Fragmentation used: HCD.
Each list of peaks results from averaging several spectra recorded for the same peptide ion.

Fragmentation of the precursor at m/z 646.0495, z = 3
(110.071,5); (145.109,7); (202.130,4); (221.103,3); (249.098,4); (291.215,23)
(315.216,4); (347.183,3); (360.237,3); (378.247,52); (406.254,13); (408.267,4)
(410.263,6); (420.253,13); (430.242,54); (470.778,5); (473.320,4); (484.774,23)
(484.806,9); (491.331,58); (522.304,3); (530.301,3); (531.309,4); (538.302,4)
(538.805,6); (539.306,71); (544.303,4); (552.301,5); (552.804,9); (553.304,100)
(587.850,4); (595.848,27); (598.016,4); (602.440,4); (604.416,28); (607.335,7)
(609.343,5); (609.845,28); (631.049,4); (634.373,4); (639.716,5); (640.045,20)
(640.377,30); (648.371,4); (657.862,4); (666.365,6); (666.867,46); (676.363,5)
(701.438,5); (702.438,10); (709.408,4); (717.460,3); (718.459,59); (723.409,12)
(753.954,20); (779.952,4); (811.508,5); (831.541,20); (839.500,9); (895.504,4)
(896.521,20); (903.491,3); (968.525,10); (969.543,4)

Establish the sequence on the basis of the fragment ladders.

The 3+ precursor at m/z 646.0495 corresponds to a neutral mass of 1935.127 Da.

The y-ion series, read from the C-terminus, with a start of 19.018 (water plus a proton):
y1 291.215: +272.197 = K(+144.10)
y2 378.247: +87.032 = S
y3 491.331: +113.084 = L/I
y4 604.416: +113.085 = L/I
y5 718.459: +114.043 = N
y6 831.541: +113.082 = L/I
Mass difference, last y ion to MH+: 1104.59 = a gap of unknown composition

b series from the N-terminal end, starting value H+ (1.007):
b1 202.130: +201.123 = G with the terminal +144.10
b2 315.216: +113.086 = L/I
b3 430.242: +115.026 = D
b4 702.438: +272.196 = K(+144.10)
b5 839.500: +137.062 = H

Joining the ladders at b 839.500 and y 831.541: 266.10 = a gap that could be E + H

The steps fix (+144.10)-GLDK(+144.10)H{266.10}LNLLSK(+144.10), where a mass stands for residues that they leave open. Read L as L or I.

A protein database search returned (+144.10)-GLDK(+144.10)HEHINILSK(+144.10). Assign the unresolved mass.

Gap 266.10 -> EH (266.102)
Calculated mass 1935.127 Da; observed 1935.127 Da.

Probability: 99%
Ions assigned: y1 = 291.215 | y2 = 378.247 | y3 = 491.331 | y4 = 604.416 | y5 = 718.459 | y6 = 831.541 | y7 2+ = 484.806 | y10 2+ = 753.954 | b1 = 202.130 | b2 = 315.216 | b3 = 430.242 | b4 = 702.438 | b5 = 839.500 | b5 2+ = 420.253 | b6 2+ = 484.774 | b7 2+ = 553.304 | b8 2+ = 609.845 | b9 2+ = 666.867 | b10 2+ = 723.409 | b11 2+ = 779.952 | y2-H2O = 360.237 | y3-H2O = 473.320 | y5-NH3 = 701.438 | y9-NH3 2+ = 609.343 | b7-H2O 2+ = 544.303 | b9-H2O 2+ = 657.862 | a5 = 811.508 | prec-H2O 3+ = 640.045 | prec-NH3 3+ = 640.377 | int K(+144.10)H = 410.263 | int K(+144.10)HE = 539.306 | int K(+144.10)HEH = 676.363 | H immonium = 110.071 | tag ion = 145.109